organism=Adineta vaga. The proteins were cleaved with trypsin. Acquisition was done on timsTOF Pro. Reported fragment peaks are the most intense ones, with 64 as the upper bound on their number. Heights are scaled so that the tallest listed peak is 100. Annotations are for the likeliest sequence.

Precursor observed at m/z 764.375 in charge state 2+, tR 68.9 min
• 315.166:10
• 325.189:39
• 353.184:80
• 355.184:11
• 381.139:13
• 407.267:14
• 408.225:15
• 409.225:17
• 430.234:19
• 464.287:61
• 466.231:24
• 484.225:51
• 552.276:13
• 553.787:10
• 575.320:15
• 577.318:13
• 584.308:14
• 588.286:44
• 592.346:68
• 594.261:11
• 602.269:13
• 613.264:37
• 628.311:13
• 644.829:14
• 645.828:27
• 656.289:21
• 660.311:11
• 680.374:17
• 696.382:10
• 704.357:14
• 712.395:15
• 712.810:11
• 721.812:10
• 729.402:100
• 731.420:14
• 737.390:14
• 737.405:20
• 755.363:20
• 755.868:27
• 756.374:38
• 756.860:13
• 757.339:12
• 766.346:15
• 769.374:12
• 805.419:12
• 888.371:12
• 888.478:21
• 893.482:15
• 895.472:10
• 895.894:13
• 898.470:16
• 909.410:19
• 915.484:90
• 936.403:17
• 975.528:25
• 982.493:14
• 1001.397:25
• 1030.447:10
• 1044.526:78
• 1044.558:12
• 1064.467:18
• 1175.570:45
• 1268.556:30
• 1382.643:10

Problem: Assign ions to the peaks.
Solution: a3 = 325.19, b3 = 353.18, y3 = 407.27, y4 = 464.29, b4 = 484.23, y5-NH3 = 575.32, y9^2 = 588.29, y5 = 592.35, b5 = 613.26, y10^2 = 644.83, y6 = 729.40, precursor-H2O^2 = 755.36, precursor-NH3^2 = 755.87, precursor-NH3^2 M+1 = 756.37, y7-NH3 = 898.47, y7 = 915.48, b7 = 936.40, y8 = 1044.53, b8 = 1064.47, y9 = 1175.57, b10 = 1268.56

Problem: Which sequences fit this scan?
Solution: (pyro)-QQIMEWHQGFLK
Estimated probability: 99%

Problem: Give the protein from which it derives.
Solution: EF-hand domain-containing protein (XAT740_LOCUS23844, A0A814Y0C9, Adineta ricciae), residues 32 to 43; number of other genes with the same peptide: 3.